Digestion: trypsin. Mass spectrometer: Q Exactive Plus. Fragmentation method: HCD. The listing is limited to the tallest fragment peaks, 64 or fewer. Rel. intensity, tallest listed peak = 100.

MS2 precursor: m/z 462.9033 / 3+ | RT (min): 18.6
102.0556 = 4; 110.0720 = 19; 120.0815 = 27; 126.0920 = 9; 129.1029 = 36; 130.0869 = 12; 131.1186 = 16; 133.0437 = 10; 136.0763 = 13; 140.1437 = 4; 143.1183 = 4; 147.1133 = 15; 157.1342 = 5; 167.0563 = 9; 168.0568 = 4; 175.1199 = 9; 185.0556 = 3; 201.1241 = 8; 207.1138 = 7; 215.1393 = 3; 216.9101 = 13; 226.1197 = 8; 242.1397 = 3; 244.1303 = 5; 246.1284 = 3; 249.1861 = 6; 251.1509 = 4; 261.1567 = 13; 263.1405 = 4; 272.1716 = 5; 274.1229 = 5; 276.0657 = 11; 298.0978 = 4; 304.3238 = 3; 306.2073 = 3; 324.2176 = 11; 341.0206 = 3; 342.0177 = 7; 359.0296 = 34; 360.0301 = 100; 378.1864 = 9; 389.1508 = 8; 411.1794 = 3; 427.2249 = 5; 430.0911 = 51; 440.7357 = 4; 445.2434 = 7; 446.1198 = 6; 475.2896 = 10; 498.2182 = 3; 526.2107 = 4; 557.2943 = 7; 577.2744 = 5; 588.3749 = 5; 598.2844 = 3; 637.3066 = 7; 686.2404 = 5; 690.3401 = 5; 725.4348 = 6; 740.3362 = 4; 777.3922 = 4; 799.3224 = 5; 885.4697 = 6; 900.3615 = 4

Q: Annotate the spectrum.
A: y1 +K at 147.1133, y2 +N at 261.1567, y4 +TL at 475.2896, y5 +I at 588.3749, y6 +H at 725.4348, y7 +C(cam) at 885.4697, y9^2 +DL at 557.2943, y10^2 +C(cam) at 637.3066, b2 +LC(cam) at 274.1229, b3 +D at 389.1508, b6 +LC(cam)H at 799.3224, y1-H2O at 129.1029, y1-NH3 at 130.0869, y2-NH3 at 244.1303, a2 at 246.1284, int. LC(cam)H at 411.1794, int. DLC(cam)H at 526.2107, Imm-H at 110.0720, Imm-C(cam) at 133.0437

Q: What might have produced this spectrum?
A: LC(cam)DLC(cam)HITLNK
Conf.: confident, 99%
Runners-up: none close

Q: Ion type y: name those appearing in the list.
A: y1, y2, y4, y5, y6, y7, y9 and y10.

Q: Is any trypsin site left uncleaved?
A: None.

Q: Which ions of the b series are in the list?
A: b2, b3 and b6.

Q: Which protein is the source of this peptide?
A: Serine hydroxymethyltransferase (LOC100192461, K7TSD2), residues 418 to 428 (shared; other genes: 4).